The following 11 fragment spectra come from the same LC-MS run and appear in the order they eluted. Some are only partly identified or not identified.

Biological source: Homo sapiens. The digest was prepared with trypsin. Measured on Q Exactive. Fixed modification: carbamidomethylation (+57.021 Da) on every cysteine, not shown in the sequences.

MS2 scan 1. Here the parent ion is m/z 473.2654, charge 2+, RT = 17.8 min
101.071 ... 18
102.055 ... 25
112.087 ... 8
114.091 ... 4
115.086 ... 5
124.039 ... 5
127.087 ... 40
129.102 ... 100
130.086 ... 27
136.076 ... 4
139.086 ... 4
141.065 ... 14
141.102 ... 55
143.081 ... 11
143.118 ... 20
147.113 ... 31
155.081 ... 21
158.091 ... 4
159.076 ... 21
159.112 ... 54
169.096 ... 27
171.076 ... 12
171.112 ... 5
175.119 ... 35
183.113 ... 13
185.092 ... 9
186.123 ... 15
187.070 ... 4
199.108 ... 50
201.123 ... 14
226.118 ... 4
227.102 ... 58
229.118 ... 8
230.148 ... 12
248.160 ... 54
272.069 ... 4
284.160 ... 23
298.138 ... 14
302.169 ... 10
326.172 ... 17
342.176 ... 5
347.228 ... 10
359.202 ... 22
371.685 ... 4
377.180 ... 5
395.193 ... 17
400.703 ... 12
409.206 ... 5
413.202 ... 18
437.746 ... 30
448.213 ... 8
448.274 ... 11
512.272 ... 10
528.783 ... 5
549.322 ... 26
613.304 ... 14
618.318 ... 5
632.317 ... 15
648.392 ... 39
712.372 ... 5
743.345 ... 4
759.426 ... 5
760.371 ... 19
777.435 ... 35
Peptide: APEVTTVTK
Confidence: 99%
Close rivals: nothing close
Precursor error: -1.7 ppm | Cleavages seen: 8 of 8 | Organism: Homo sapiens
Fragment assignments: 147.11 -> y1 | 248.16 -> y2 | 347.23 -> y3 | 448.27 -> y4 | 549.32 -> y5 | 648.39 -> y6 | 777.44 -> y7 | 437.75 -> y8++ | 169.10 -> b2 | 298.14 -> b3 | 129.10 -> y1-H2O | 130.09 -> y1-NH3 | 230.15 -> y2-H2O | 759.43 -> y7-H2O | 141.10 -> a2 | 284.16 -> internal VTT-H2O | 302.17 -> internal VTT | 326.17 -> internal PEV | 102.06 -> immonium E

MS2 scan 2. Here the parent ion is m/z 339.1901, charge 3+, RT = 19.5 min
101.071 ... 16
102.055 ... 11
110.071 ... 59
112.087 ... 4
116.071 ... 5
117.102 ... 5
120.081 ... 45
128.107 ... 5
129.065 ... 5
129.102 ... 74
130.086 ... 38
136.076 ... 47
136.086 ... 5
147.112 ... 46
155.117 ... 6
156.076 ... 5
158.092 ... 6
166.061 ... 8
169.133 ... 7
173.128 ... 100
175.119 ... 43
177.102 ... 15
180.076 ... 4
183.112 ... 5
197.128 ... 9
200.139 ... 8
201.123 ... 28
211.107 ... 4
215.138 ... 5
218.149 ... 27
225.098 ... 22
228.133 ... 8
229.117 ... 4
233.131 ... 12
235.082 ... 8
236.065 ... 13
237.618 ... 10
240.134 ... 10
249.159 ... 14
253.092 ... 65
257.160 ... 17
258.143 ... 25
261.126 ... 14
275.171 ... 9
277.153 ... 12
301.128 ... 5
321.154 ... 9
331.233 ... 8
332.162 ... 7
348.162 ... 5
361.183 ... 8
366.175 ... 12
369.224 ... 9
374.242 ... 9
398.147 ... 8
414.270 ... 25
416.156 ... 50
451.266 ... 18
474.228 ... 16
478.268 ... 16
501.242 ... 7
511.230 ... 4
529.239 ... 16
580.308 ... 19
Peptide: IDHYIVQK
Confidence: 99%
Close rivals: nothing close
Precursor error: -1.3 ppm | Cleavages seen: 6 of 7 | Organism: Homo sapiens
Fragment assignments: 147.11 -> y1 | 275.17 -> y2 | 374.24 -> y3 | 229.12 -> b2 | 366.18 -> b3 | 529.24 -> b4 | 129.10 -> y1-H2O | 130.09 -> y1-NH3 | 257.16 -> y2-H2O | 258.14 -> y2-NH3 | 211.11 -> b2-H2O | 348.16 -> b3-H2O | 511.23 -> b4-H2O | 201.12 -> a2 | 501.24 -> a4 | 416.16 -> internal DHY | 101.07 -> immonium Q | 110.07 -> immonium H | 136.08 -> immonium Y

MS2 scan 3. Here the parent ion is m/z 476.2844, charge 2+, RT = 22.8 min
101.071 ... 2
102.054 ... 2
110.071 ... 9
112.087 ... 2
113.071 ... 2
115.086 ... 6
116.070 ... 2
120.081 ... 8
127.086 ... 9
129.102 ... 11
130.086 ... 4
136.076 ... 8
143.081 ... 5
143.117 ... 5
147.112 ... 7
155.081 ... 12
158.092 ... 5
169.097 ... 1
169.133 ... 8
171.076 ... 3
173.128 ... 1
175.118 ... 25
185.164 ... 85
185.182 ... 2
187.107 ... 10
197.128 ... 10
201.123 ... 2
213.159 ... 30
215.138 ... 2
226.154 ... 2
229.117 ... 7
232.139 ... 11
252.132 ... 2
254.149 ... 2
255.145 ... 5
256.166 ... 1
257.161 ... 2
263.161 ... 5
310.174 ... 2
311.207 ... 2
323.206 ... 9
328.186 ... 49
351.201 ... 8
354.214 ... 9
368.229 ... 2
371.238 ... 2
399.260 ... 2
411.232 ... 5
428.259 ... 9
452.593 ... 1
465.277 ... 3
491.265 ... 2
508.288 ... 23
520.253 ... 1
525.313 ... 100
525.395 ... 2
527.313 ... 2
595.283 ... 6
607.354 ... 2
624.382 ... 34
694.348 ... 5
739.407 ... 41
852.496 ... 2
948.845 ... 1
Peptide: VIDVPGPVR
Confidence: 99%
Close rivals: nothing close
Precursor error: -0.7 ppm | Cleavages seen: 7 of 8 | Organism: Homo sapiens
Fragment assignments: 175.12 -> y1 | 371.24 -> y3 | 428.26 -> y4 | 525.31 -> y5 | 263.16 -> y5++ | 624.38 -> y6 | 739.41 -> y7 | 852.50 -> y8 | 213.16 -> b2 | 328.19 -> b3 | 158.09 -> y1-NH3 | 257.16 -> y2-NH3 | 354.21 -> y3-NH3 | 411.23 -> y4-NH3 | 508.29 -> y5-NH3 | 607.35 -> y6-NH3 | 310.17 -> b3-H2O | 185.16 -> a2 | 127.09 -> internal PG-CO | 155.08 -> internal PG | 169.13 -> internal VP-CO | 197.13 -> internal VP | 201.12 -> internal ID-CO | 229.12 -> internal ID | 252.13 -> internal PGP | 254.15 -> internal VPG | 351.20 -> internal VPGP | 112.09 -> immonium R-NH3

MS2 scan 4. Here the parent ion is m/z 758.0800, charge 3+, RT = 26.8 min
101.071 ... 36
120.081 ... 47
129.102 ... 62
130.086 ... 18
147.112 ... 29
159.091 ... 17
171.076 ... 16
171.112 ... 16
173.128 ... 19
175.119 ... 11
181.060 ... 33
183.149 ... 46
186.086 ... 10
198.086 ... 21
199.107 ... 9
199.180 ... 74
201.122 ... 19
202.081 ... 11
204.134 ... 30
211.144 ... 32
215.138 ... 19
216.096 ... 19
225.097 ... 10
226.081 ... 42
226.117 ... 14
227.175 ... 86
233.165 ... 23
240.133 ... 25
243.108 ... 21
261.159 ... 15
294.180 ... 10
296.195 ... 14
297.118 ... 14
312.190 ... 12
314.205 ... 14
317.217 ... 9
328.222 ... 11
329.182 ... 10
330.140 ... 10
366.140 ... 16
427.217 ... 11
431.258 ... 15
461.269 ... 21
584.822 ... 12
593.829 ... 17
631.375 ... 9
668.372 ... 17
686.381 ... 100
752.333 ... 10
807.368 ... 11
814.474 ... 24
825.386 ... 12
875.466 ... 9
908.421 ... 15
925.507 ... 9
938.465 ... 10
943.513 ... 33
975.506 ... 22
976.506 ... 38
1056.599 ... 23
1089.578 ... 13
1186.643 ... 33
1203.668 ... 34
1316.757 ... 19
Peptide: QNANSQLSILFIEKPQGGTVK
Confidence: 90%
Close rivals: nothing close
Precursor error: -1.8 ppm | Cleavages seen: 9 of 20 | Organism: Homo sapiens
Fragment assignments: 147.11 -> y1 | 461.27 -> y5 | 686.38 -> y7 | 814.47 -> y8 | 943.51 -> y9 | 1056.60 -> y10 | 1203.67 -> y11 | 1316.76 -> y12 | 243.11 -> b2 | 129.10 -> y1-H2O | 130.09 -> y1-NH3 | 668.37 -> y7-H2O | 925.51 -> y9-H2O | 1186.64 -> y11-NH3 | 593.83 -> y11-NH3++ | 225.10 -> b2-H2O | 226.08 -> b2-NH3 | 297.12 -> b3-NH3 | 825.39 -> b8-H2O | 938.47 -> b9-H2O | 101.07 -> a1 | 198.09 -> internal GGT-H2O | 216.10 -> internal GGT | 296.20 -> internal LSI-H2O | 314.21 -> internal LSI | 329.18 -> internal SQL | 330.14 -> internal NSQ | 120.08 -> immonium F
Likely co-fragmented peptide: ILTPLTDQTVNLGK (2+, m/z 756.93): 204.13 -> y2 | 227.18 -> b2 | 317.22 -> y3 | 328.22 -> b3 | 431.26 -> y4 | 631.38 -> y6 | 975.51 -> y9

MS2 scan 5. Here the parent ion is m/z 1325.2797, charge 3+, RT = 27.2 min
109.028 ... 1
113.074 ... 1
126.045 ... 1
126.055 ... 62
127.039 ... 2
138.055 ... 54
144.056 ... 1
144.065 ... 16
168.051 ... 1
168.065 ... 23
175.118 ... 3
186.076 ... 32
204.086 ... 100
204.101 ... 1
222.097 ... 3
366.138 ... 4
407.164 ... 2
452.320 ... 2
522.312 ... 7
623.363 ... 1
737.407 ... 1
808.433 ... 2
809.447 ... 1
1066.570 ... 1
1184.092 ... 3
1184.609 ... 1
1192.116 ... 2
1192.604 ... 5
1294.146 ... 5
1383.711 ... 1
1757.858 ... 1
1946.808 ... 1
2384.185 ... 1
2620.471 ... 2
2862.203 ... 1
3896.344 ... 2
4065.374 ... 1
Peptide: not identified

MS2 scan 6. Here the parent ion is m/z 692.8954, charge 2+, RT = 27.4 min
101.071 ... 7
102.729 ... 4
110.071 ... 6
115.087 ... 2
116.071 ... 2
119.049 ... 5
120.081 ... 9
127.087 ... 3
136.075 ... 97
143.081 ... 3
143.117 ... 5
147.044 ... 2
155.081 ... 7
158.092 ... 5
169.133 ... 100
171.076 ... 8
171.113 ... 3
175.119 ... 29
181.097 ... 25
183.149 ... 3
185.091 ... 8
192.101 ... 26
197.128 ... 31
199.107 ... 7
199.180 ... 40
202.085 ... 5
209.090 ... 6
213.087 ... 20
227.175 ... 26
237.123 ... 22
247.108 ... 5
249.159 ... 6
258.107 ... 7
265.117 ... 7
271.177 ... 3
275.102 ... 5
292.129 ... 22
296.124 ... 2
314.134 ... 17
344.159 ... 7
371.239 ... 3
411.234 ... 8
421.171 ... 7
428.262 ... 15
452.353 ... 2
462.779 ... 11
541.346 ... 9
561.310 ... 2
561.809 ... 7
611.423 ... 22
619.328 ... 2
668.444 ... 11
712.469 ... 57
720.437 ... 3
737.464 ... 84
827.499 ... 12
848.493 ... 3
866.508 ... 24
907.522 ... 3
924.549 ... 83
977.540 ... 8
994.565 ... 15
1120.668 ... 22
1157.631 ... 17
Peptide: YTPVPDTPILIR
Confidence: 99%
Close rivals: nothing close
Precursor error: +0.0 ppm | Cleavages seen: 6 of 11 | Organism: Homo sapiens
Fragment assignments: 175.12 -> y1 | 611.42 -> y5 | 712.47 -> y6 | 827.50 -> y7 | 924.55 -> y8 | 462.78 -> y8++ | 1120.67 -> y10 | 265.12 -> b2 | 158.09 -> y1-NH3 | 271.18 -> y2-NH3 | 907.52 -> y8-NH3 | 247.11 -> b2-H2O | 344.16 -> b3-H2O | 237.12 -> a2 | 296.12 -> internal PDT-H2O | 314.13 -> internal PDT | 136.08 -> immonium Y

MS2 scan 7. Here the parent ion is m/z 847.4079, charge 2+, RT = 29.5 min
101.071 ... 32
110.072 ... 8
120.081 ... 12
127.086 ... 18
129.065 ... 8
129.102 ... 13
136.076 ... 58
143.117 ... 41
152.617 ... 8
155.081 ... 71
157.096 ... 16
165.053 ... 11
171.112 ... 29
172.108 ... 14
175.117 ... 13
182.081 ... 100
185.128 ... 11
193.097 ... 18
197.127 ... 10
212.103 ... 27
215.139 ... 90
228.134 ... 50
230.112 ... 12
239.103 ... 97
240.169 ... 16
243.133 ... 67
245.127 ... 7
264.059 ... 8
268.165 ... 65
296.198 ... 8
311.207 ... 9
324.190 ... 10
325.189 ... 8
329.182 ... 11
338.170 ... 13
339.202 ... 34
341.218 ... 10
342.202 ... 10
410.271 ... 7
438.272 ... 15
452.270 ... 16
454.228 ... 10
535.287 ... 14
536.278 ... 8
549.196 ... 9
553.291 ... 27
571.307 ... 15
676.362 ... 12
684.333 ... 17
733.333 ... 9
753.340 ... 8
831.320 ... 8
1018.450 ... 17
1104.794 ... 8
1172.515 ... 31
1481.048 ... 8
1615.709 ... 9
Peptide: unknown

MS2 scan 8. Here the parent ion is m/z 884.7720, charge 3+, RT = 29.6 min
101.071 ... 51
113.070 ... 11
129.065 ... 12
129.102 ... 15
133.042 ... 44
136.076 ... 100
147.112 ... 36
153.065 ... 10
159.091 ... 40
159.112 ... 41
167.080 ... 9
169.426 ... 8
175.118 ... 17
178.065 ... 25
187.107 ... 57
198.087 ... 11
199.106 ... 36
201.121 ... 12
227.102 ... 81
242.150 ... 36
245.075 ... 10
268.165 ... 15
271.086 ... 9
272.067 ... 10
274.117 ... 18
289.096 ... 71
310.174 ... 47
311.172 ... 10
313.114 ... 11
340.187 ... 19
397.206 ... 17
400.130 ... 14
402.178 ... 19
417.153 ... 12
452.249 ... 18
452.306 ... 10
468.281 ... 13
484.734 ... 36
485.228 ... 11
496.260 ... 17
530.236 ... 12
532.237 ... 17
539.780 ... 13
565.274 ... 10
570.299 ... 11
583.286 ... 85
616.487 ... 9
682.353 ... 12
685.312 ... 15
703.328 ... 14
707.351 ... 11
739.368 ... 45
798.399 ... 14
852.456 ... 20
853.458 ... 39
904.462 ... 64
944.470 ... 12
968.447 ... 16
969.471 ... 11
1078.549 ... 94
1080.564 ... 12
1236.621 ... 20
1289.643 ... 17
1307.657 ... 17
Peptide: VSVGDSASLQCQLAGTPEIGVSWYK
Confidence: 99%
Close rivals: nothing close
Precursor error: +1.5 ppm | Cleavages seen: 12 of 24 | Organism: Homo sapiens
Fragment assignments: 147.11 -> y1 | 310.17 -> y2 | 583.29 -> y4 | 682.35 -> y5 | 739.37 -> y6 | 852.46 -> y7 | 1078.55 -> y9 | 539.78 -> y9++ | 1236.62 -> y11 | 1307.66 -> y12 | 187.11 -> b2 | 703.33 -> b8 | 944.47 -> b10 | 129.10 -> y1-H2O | 565.27 -> y4-H2O | 1289.64 -> y12-H2O | 268.17 -> b3-H2O | 685.31 -> b8-H2O | 798.40 -> b9-H2O | 159.11 -> a2 | 129.07 -> internal AG | 199.11 -> internal TP | 201.12 -> internal SL | 227.10 -> internal PE | 242.15 -> internal LQ | 274.12 -> internal SW | 289.10 -> internal QC | 340.19 -> internal PEI | 397.21 -> internal PEIG | 402.18 -> internal LQC | 417.15 -> internal QCQ | 530.24 -> internal LQCQ | 101.07 -> immonium Q | 133.04 -> immonium C(cam) | 136.08 -> immonium Y | 159.09 -> immonium W

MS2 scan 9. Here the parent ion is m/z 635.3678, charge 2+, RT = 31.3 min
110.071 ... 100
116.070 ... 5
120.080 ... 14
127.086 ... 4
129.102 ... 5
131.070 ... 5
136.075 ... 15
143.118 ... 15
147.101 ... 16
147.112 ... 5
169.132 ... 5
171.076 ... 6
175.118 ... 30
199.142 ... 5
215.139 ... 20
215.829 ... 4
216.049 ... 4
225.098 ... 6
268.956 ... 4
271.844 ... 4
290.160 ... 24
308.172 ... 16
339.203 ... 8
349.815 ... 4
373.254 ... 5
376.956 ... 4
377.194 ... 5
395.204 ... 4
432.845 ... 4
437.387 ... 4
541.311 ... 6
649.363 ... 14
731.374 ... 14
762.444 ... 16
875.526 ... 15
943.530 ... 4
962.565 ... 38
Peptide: GLHSLIFEVVR
Confidence: 99%
Close rivals: nothing close
Precursor error: -2.4 ppm | Cleavages seen: 6 of 10 | Organism: Homo sapiens
Fragment assignments: 175.12 -> y1 | 373.25 -> y3 | 649.36 -> y5 | 762.44 -> y6 | 875.53 -> y7 | 962.57 -> y8 | 308.17 -> b3 | 395.20 -> b4 | 541.31 -> y9-H2O++ | 290.16 -> b3-H2O | 377.19 -> b4-H2O | 143.12 -> a2 | 199.14 -> internal VV | 225.10 -> internal HS | 110.07 -> immonium H | 120.08 -> immonium F

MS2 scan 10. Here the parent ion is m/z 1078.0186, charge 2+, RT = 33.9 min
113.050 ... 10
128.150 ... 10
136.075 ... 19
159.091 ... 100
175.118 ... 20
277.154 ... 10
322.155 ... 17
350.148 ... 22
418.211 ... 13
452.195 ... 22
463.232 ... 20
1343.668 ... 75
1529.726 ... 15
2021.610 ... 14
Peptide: IYWYWPEDNVCELVIR
Confidence: 90%
Close rivals: nothing close
Precursor error: -0.8 ppm | Cleavages seen: 5 of 15 | Organism: Homo sapiens
Fragment assignments: 175.12 -> y1 | 1343.67 -> y11 | 1529.73 -> y12 | 277.15 -> b2 | 463.23 -> b3 | 322.16 -> internal YW-CO | 350.15 -> internal YW | 136.08 -> immonium Y | 159.09 -> immonium W

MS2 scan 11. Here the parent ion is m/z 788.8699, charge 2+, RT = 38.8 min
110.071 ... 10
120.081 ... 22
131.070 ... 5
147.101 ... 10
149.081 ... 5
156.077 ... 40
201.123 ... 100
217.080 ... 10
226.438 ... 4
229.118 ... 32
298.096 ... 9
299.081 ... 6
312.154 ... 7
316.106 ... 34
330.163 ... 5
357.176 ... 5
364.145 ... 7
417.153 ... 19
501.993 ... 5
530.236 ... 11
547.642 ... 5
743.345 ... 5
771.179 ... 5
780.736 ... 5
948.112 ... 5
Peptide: no reliable match